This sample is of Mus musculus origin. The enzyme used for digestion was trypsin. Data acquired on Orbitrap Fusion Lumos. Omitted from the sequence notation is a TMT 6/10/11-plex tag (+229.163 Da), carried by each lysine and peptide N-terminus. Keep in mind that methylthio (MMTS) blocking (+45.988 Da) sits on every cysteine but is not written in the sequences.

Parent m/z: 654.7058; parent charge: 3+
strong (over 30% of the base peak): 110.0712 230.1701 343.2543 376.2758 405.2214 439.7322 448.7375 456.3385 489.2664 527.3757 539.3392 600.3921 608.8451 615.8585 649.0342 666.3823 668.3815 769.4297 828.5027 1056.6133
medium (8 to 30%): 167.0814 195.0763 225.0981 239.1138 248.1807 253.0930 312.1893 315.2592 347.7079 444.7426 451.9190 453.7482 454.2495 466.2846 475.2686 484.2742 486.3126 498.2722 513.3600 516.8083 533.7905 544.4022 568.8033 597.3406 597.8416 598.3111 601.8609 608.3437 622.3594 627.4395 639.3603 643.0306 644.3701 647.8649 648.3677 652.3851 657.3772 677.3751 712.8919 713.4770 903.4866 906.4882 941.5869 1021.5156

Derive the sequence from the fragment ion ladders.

Precursor neutral mass is 1961.096 Da (m/z 654.7058, charge state 3+).

Stepping through the y ions from the C-terminus, beginning from water plus a proton (19.018):
y1 376.2758: +357.2580 = K(+229.16)
y2 539.3392: +163.0634 = Y
y3 668.3815: +129.0423 = possibly E
y4 769.4297: +101.0482 = T
y5 906.4882: +137.0585 = H
y6 1021.5156: +115.0274 = D
Intact peptide (MH+) less the final y ion: 940.59 = an unresolved gap

From a start of one proton (1.007), the b ions read from the N-terminal end:
b1 343.2543: +342.2470 = L/I with the terminal +229.16
b2 456.3385: +113.0842 = L/I
b3 513.3600: +57.0215 = G
b4 600.3921: +87.0321 = S
b5 713.4770: +113.0849 = L/I
b6 828.5027: +115.0257 = D
b7 941.5869: +113.0842 = L/I
b8 1056.6133: +115.0264 = D

That gives LLGSLDLDHT<gap 129.0423>YK; these steps do not settle the rest. Leu and Ile weigh the same, so both are written L.

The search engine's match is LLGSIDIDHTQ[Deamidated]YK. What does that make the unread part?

The gap of 129.0423 is Q[Deamidated], calculated 129.043.
Whole peptide: calculated 1961.088 Da, measured 1961.096.

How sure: 99%
Peaks accounted for:
ion	m/z
y1	376.2758
y2	539.3392
y3	668.3815
y4	769.4297
y5	906.4882
y5^2	453.7482
y6	1021.5156
b1	343.2543
b2	456.3385
b3	513.3600
b4	600.3921
b5	713.4770
b6	828.5027
b7	941.5869
b8	1056.6133
b9^2	597.3406
b10^2	647.8649
y5-H2O^2	444.7426
a1	315.2592
precursor-NH3^3	649.0342
internal-DH-CO	225.0981
internal-HT	239.1138
internal-DH	253.0930
imm(H)	110.0712
whole tag	230.1701
b9^2 M+1	597.8416
b10^2 M+1	648.3677